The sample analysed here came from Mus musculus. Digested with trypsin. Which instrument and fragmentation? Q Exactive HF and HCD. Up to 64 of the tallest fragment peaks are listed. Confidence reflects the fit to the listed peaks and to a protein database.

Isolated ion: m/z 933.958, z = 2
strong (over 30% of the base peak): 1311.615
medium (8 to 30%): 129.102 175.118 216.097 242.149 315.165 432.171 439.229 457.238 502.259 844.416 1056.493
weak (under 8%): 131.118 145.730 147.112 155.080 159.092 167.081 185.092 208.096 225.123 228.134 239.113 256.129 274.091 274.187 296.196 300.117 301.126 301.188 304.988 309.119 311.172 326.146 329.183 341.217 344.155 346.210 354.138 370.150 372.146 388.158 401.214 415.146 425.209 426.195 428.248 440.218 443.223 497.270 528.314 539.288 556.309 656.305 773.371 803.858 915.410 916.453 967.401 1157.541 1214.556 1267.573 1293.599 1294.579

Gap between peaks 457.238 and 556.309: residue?
With a residue mass of 99.068, valine (V) matches the gap of 99.071.

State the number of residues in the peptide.
It has 18 residues.

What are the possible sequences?
LQSQVPGTPDAGVDTPER (confident)

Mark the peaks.
PG internal = 155.080; y(1) = 175.118; QS internal = 216.097; b(2)-NH3 = 225.123; QV internal = 228.134; b(2) = 242.149; PGT internal = 256.129; a(3) = 301.188; b(3)-H2O = 311.172; SQV internal = 315.165; QSQ-H2O internal = 326.146; b(3) = 329.183; QSQ internal = 344.155; y(3) = 401.214; b(4)-H2O = 439.229; b(4)-NH3 = 440.218; QSQV internal = 443.223; b(4) = 457.238; y(4) = 502.259; a(5) = 528.314; b(5)-NH3 = 539.288; b(5) = 556.309; y(13) 2+ = 656.305; y(7) = 773.371; y(8) = 844.416; y(10) = 1056.493; y(11) = 1157.541; y(12) = 1214.556; y(13)-H2O = 1293.599; y(13)-NH3 = 1294.579; y(13) = 1311.615

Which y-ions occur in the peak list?
y1, y3, y4, y7, y8, y10, y11, y12 and y13.